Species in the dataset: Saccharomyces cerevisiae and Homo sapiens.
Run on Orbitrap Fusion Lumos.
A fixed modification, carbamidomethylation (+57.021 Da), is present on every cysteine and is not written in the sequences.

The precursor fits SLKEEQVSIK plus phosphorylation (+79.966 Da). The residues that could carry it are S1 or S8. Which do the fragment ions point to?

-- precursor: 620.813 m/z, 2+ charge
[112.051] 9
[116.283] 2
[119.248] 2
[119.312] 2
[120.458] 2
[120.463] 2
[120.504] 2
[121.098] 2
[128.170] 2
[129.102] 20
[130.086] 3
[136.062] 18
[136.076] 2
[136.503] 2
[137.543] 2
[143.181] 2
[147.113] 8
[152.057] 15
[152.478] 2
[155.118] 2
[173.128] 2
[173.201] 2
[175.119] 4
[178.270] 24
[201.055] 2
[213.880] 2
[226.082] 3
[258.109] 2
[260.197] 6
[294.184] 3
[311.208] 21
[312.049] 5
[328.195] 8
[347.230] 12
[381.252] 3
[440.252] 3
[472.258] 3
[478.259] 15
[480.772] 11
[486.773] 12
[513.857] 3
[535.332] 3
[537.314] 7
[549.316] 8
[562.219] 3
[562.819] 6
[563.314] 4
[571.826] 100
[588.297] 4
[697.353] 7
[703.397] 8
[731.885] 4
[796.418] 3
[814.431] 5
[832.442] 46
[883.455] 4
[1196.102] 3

The fragment evidence, y3 at 347.230, y8(2+) at 480.772 and y7 at 832.442, agrees with S1 but not with S8. It is on S1, making the peptide S[Phospho]LKEEQVSIK.

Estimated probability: 99%
Explained peaks:
147.11: y1
260.20: y2
347.23: y3
703.40: y6
832.44: y7
480.77: y8(2+)
537.31: y9(2+)
129.10: y1-18
130.09: y1-17
814.43: y7-18
472.26: y8-17(2+)
311.21: b3-98
440.25: b4-98
697.35: b6-98
796.42: b7-98
883.46: b8-98
571.83: precursor-98(2+)
258.11: EQ internal